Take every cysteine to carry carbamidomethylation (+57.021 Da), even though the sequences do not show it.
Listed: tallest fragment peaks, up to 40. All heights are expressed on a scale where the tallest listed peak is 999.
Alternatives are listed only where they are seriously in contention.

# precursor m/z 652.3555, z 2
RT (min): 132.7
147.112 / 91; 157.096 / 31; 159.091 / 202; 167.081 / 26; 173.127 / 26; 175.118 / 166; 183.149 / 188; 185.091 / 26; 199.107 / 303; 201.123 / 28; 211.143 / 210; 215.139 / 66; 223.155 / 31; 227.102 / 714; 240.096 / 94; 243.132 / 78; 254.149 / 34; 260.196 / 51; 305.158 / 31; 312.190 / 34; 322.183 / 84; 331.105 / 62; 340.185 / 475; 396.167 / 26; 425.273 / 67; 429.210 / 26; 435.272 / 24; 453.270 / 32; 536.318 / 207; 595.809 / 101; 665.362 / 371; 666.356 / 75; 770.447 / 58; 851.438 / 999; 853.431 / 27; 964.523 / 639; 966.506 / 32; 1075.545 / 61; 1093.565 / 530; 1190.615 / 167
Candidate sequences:
- LPEIWETLFR (prob. 0.99)
Molecular formula: C63H94N14O16
Calculated monoisotopic mass: 1302.6972 Da
Mass error: -0.6 ppm
Matched intensity: 89%
Protein: Proteasome adapter and scaffold protein ECM29 (ECPAS, Q5VYK3)
Position in protein: 1202-1211
Taxon: Homo sapiens
Precursor neutral mass: 1302.696 Da
Order taken from the database: none
Peak annotations: 159.091 [immonium W], 175.118 [y1], 183.149 [a2], 199.107 [int. PE-28], 211.143 [b2], 215.139 [int. TL], 227.102 [int. PE], 243.132 [int. EI], 305.158 [y2-17], 312.190 [a3], 322.183 [y2], 340.185 [b3], 425.273 [a4], 429.210 [int. EIW], 435.272 [y3], 453.270 [b4], 536.318 [y4], 595.809 [y9^2+], 665.362 [y5], 851.438 [y6], 964.523 [y7], 1075.545 [y8-18], 1093.565 [y8], 1190.615 [y9]

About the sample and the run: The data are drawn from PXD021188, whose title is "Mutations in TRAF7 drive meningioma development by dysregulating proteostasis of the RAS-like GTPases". Species sampled: Homo sapiens. Experimental condition: material: primary meningeal cells; extract: tryptic digest, total proteome. Cleavage enzyme: trypsin. For these measurements the instrument was Q Exactive HF.